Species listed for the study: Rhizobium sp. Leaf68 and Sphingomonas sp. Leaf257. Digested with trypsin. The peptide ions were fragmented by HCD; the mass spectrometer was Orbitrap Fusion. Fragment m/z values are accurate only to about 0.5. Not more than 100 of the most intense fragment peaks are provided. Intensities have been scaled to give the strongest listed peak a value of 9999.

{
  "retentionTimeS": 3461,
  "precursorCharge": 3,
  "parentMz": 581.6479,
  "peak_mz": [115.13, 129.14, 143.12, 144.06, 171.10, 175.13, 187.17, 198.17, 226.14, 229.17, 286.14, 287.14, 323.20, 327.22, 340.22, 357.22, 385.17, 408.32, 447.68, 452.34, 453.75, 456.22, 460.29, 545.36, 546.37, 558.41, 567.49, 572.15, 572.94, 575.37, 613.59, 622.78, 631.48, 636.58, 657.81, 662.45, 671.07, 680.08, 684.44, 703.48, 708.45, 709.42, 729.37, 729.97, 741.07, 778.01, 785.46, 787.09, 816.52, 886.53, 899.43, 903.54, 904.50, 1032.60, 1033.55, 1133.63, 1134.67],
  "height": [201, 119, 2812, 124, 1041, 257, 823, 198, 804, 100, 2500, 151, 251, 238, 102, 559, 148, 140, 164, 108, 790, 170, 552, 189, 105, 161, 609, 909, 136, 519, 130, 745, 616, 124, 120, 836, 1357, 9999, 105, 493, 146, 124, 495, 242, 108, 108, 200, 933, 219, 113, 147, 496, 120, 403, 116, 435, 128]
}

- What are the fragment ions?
  143.12 -> a2, 171.10 -> b2, 175.13 -> y1, 286.14 -> b3, 357.22 -> a4, 453.75 -> y12+++, 460.29 -> y4, 567.49 -> y10++, 575.37 -> y5, 631.48 -> y11++, 671.07 -> y12-H2O++, 680.08 -> y12++, 703.48 -> y6, 729.37 -> y13++, 787.09 -> y14++, 816.52 -> y7, 903.54 -> y8, 904.50 -> y8 13C, 1032.60 -> y9, 1033.55 -> y9 13C, 1133.63 -> y10, 1134.67 -> y10 13C

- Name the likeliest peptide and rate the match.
  GIDVPQTESLKDTIAR (confidence 99%)

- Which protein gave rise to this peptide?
  2,3-bisphosphoglycerate-dependent phosphoglycerate mutase (gpmA, A0ABU5LUL8, Sphingomonas sanguinis), residues 140 to 155.

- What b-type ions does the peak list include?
  b2 and b3.

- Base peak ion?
  At m/z 680.08: y12++, corresponding to the last 12 residues (PQTESLKDTIAR), charge 2+.